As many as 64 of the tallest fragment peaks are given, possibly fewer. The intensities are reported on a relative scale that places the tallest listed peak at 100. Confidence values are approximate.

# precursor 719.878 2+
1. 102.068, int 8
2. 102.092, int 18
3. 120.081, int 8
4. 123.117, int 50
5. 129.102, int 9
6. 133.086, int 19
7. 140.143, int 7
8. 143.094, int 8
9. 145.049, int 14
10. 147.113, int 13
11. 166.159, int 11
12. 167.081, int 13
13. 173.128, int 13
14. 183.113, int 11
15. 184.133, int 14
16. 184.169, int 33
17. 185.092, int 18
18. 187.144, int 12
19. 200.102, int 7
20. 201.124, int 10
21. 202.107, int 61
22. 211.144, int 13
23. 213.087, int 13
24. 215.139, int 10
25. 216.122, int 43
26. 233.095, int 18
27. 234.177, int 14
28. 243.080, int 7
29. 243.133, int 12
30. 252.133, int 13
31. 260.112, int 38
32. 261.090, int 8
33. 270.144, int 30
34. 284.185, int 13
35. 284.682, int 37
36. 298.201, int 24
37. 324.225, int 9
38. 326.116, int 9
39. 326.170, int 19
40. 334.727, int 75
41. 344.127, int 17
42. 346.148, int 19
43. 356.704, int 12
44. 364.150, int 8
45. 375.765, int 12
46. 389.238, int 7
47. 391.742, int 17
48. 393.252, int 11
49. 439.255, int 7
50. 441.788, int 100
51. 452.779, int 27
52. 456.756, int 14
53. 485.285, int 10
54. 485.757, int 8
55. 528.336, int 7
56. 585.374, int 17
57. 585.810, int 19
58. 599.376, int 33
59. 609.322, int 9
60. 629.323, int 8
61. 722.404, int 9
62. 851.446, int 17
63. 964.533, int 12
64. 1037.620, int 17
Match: EMTLLELSEFVK - probable
Theoretical neutral mass: 1437.7425 Da
Backbone bonds with an ion: 7 of 11
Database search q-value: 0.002
Protein's organism: Mycolicibacterium smegmatis
Residues the ladder does not order: E1-M2, T3-L4, S8-E9, F10-V11
Interpreted peaks: 147.11 [y1 +K] | 393.25 [y3 +FV] | 609.32 [y5 +SE] | 722.40 [y6 +L] | 851.45 [y7 +E] | 964.53 [y8 +L] | 261.09 [b2 +EM] | 129.10 [y1-H2O] | 243.08 [b2-H2O] | 344.13 [b3-H2O] | 233.10 [a2] | 120.08 [immonium F]

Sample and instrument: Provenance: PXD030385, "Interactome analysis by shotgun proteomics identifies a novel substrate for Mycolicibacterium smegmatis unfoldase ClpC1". The sample comes from Mycolicibacterium smegmatis MC2 155. Recorded for this sample: strain: MC2155; treatment: anti-FLAG co-immunoprecipitation. Enzymatic digestion was performed using trypsin. Recorded on Q Exactive.